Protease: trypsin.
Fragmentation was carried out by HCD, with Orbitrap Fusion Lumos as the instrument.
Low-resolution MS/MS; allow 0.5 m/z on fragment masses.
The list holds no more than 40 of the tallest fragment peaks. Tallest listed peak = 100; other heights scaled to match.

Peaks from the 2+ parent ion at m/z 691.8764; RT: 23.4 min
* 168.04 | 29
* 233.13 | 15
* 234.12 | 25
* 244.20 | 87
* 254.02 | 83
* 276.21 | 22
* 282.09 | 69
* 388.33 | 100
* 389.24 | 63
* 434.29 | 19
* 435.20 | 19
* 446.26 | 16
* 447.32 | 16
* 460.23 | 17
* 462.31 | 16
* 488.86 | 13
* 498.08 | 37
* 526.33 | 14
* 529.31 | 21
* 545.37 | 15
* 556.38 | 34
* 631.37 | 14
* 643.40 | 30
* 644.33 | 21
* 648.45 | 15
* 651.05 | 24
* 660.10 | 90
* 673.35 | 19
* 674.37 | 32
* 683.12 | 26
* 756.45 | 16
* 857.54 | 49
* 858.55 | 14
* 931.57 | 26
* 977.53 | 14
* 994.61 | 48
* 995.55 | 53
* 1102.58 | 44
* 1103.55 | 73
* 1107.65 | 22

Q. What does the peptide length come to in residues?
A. 13 amino acid residues.

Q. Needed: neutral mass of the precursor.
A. (m/z − 1.00728) × 2 = 1381.738 Da.

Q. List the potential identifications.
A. M[+15.9949]KLHTLSPAPGSK (99%)

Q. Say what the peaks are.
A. 388.33 y4, 995.55 b9, 857.54 y9, 994.61 y10, 498.08 y10++, 556.38 y6, 643.40 y7, 683.12 prec-H2O++, 234.12 y2, 1107.65 y11, 276.21 b2, 756.45 y8, 545.37 y11-H2O++, 526.33 b4, 858.55 y9 iso1, 977.53 y10-NH3 or b9-H2O, 488.86 y10-H2O++

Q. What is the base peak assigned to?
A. What appears at m/z 388.33 is y4, namely the last 4 residues (PGSK), charge 1+.

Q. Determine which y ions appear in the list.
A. y2, y4, y6, y7, y8, y9, y10 and y11.

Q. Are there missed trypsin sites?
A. Cleavage was missed after K2, for a total of 1.

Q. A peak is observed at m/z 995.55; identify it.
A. mz=995.55; ion=b9; description=the first 9 residues (MKLHTLSPA), charge 1+